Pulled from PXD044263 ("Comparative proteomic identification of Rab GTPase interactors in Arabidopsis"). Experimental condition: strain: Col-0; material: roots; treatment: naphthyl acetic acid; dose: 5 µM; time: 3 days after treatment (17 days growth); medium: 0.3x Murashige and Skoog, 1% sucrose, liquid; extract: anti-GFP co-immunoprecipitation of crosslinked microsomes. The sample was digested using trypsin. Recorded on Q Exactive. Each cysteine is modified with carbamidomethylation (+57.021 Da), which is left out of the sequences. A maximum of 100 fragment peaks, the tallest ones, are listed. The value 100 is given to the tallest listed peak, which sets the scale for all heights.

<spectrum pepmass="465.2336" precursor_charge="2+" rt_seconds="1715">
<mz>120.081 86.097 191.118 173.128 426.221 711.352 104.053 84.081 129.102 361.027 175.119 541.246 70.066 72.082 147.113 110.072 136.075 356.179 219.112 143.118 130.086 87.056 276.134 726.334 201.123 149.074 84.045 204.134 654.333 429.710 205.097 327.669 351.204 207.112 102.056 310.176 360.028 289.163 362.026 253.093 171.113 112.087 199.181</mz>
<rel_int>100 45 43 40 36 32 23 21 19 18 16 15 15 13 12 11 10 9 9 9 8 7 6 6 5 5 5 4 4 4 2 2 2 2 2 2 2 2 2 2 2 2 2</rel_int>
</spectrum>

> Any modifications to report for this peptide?
No, none.

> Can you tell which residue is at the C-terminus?
The residue is arginine (R).

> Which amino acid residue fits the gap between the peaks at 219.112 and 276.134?
Gap 57.022: glycine (G), residue mass 57.021.

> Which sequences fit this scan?
  AFGLDHNR, confident

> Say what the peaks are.
imm(L/I) = 86.097 | imm(N) = 87.056 | imm(H) = 110.072 | imm(R-NH3) = 112.087 | imm(F) = 120.081 | internal GL-CO = 143.118 | internal GL = 171.113 | y1 = 175.119 | a2 = 191.118 | internal FG = 205.097 | b2 = 219.112 | internal DH = 253.093 | b3 = 276.134 | y2 = 289.163 | y5^2 = 327.669 | y6^2 = 356.179 | y3 = 426.221 | y7^2 = 429.710 | y4 = 541.246 | y5 = 654.333 | y6 = 711.352

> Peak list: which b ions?
b2 and b3.

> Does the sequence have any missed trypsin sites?
Zero missed sites.

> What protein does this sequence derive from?
DnaJ homolog subfamily C GRV2 (GRV2, F4IVL6), residues 909 to 916 (not unique: other genes encoding it, 4).